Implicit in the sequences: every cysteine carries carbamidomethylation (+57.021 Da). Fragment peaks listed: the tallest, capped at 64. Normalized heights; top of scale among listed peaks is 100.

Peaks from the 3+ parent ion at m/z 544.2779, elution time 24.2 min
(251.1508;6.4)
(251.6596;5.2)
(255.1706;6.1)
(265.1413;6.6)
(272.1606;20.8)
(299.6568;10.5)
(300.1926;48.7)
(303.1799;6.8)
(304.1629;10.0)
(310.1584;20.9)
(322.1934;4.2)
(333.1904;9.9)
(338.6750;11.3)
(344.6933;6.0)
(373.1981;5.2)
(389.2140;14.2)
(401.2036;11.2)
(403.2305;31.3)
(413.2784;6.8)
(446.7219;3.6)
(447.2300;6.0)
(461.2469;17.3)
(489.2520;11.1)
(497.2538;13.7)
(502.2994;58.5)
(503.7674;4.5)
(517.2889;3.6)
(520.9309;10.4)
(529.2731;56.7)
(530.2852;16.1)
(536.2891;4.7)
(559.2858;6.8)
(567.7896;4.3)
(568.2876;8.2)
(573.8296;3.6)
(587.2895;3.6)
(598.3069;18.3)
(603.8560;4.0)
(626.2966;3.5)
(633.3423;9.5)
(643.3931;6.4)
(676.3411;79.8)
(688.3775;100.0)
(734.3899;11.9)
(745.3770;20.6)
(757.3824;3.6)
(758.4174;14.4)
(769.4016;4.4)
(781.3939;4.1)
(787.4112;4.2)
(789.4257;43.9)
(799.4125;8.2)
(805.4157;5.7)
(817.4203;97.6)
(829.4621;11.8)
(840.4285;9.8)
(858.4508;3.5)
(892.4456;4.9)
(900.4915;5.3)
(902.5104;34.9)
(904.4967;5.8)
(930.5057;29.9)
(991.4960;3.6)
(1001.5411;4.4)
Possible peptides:
1. AAK[+226.0776]EIFFHQSAR - uncertain, 40%
2. another sequence or form - uncertain, 60%
Neutral mass: 1629.812 Da
Fragment assignments: y3 (333.1904), y4 (461.2469), y5 (598.3069), y5^2+ (299.6568), y6 (745.3770), y7 (892.4456), y7^2+ (446.7219), y9^2+ (567.7896), b3 (497.2538), b4 (626.2966)

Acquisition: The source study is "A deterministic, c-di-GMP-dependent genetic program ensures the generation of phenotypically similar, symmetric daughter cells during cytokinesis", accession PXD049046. Derived from Myxococcus xanthus. The sample: material: cells; treatment: biotin 100 µM and cephalexin 35 µg/ml; time: 4 h; medium: 1% CTT liquid medium; extract: streptavidin enrichment of biotinylated proteins, on-bead tryptic digest. The digest was prepared with trypsin. Note that the data were acquired on Orbitrap Exploris 480 with HCD fragmentation.